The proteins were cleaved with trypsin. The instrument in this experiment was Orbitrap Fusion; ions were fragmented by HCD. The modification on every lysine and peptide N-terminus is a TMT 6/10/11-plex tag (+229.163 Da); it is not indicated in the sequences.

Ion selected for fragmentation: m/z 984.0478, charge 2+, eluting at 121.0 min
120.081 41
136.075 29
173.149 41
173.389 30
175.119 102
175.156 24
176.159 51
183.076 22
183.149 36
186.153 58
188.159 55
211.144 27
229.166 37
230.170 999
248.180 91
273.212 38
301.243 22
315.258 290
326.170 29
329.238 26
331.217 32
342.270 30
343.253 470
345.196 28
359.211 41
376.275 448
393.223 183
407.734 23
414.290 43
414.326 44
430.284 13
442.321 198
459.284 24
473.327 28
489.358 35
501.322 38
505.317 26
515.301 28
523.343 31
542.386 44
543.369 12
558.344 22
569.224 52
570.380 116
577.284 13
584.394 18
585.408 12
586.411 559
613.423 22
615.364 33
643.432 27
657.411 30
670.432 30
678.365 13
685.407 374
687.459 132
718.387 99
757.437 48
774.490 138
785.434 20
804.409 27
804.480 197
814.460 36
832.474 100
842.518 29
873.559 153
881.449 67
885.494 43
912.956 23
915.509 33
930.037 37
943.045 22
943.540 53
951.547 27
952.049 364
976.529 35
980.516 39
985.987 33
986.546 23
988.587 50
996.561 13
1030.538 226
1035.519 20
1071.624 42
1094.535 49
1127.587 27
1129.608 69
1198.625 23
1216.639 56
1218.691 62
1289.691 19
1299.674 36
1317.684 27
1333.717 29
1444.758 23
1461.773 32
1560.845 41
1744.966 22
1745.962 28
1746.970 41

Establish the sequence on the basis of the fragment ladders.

The precursor appears at m/z 984.0478 with charge 2+; its neutral mass is 1966.081 Da.

In the y series, reading runs from the C-terminus and begins at water plus a proton (19.018):
y1 376.275: +357.257 = K(+229.16)
y2 489.358: +113.083 = L/I
y3 586.411: +97.053 = P
y4 687.459: +101.048 = T
y5 774.490: +87.031 = S
y6 873.559: +99.069 = V
y7 988.587: +115.028 = D
From: last y ion; to: whole peptide (MH+); difference: 978.50 = a gap, not read here

The b series is read from the N-terminus and starts from a proton (1.007):
b1 343.253: +342.246 = L/I with the terminal +229.16
b2 442.321: +99.068 = V
b3 570.380: +128.059 = Q
b4 685.407: +115.027 = D
b5 832.474: +147.067 = F
b7 1094.535: +262.061 = tentatively D + M(+15.99), or M + M, order unknown

Between the cleavages of b 832.474 and y 988.587, by the precursor mass: 147.03 = M(+15.99)

This spectrum was matched to IVQDFM[Oxidation]DVSTPLK, which has a computed mass of 1966.085 Da. Note that the steps do not separate L from I.

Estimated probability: 0.99
Matched peaks: 120.081 [imm(F)], 183.149 [int(PL-CO)], 211.144 [int(PL)], 230.170 [intact tag], 315.258 [a1], 343.253 [b1], 376.275 [y1], 414.326 [a2], 442.321 [b2], 489.358 [y2], 542.386 [a3], 570.380 [b3], 586.411 [y3], 657.411 [a4], 670.432 [y4-NH3], 685.407 [b4], 687.459 [y4], 774.490 [y5], 804.409 [y12-NH3++], 804.480 [a5], 814.460 [b5-H2O], 832.474 [b5], 873.559 [y6], 915.509 [b6-CH4SO], 952.049 [prec-CH4SO++], 988.587 [y7], 1030.538 [b7-CH4SO], 1071.624 [y8-CH4SO], 1094.535 [b7], 1129.608 [b8-CH4SO], 1216.639 [b9-CH4SO], 1218.691 [y9-CH4SO], 1317.684 [b10-CH4SO], 1333.717 [y10-CH4SO], 1461.773 [y11-CH4SO], 1560.845 [y12-CH4SO]